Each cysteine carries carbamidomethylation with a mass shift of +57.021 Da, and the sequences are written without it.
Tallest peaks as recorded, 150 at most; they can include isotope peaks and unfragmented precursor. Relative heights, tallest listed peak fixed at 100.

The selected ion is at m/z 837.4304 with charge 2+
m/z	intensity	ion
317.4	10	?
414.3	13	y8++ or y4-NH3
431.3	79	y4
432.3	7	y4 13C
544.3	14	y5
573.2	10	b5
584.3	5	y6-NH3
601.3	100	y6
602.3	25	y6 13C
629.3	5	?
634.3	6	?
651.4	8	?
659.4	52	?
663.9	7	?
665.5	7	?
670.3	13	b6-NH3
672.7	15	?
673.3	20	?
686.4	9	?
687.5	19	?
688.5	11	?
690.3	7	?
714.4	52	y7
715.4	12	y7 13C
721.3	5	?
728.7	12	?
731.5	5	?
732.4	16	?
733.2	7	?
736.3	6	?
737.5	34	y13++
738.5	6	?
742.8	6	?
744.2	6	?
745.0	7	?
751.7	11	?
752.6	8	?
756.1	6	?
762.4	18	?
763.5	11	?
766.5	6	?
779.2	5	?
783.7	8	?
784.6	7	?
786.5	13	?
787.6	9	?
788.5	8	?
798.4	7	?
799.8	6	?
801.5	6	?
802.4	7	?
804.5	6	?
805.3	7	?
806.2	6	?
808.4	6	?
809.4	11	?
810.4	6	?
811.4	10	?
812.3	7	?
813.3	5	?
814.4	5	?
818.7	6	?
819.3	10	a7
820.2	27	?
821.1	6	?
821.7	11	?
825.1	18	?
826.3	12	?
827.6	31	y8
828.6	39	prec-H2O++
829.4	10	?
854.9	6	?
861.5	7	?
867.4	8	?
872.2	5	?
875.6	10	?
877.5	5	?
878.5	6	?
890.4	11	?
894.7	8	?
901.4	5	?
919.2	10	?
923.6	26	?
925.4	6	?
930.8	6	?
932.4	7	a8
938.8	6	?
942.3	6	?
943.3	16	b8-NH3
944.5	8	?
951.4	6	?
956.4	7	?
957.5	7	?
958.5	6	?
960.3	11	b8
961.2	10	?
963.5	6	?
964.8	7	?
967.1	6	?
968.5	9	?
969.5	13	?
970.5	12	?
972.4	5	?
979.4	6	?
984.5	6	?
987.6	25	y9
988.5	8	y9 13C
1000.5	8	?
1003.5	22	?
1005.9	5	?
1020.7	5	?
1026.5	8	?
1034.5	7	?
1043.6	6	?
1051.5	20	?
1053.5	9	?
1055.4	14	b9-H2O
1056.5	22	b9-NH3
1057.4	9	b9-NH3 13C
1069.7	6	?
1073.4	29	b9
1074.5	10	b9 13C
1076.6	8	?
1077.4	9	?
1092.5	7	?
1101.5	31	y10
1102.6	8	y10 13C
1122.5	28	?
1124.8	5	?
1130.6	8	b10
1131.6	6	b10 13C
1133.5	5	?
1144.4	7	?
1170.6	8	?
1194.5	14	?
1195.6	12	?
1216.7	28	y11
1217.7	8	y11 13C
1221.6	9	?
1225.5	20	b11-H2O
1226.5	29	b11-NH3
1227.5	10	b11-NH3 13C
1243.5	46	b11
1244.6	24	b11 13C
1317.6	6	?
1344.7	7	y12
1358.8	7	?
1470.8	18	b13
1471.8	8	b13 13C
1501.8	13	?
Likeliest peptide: VTEQDNCLLGINLGK [firm, 99%]
Elemental formula: C70H120N20O25S
Mass error: +0.5 ppm
Share of listed intensity explained: 45%
Backbone bonds with an ion: 11 of 14

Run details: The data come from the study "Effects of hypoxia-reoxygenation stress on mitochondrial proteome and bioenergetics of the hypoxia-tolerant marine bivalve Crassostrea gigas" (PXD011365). The sample was prepared from Magallana gigas. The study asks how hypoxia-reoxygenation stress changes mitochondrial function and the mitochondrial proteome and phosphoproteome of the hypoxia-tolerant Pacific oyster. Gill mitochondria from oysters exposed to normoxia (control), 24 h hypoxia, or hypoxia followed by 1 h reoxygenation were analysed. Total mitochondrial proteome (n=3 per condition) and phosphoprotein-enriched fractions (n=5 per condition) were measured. Experimental condition: material: gill mitochondria; extract: phosphoprotein-enriched mitochondrial proteins. Peptides were generated by digestion with trypsin. Low-resolution MS/MS; allow 0.5 m/z on fragment masses.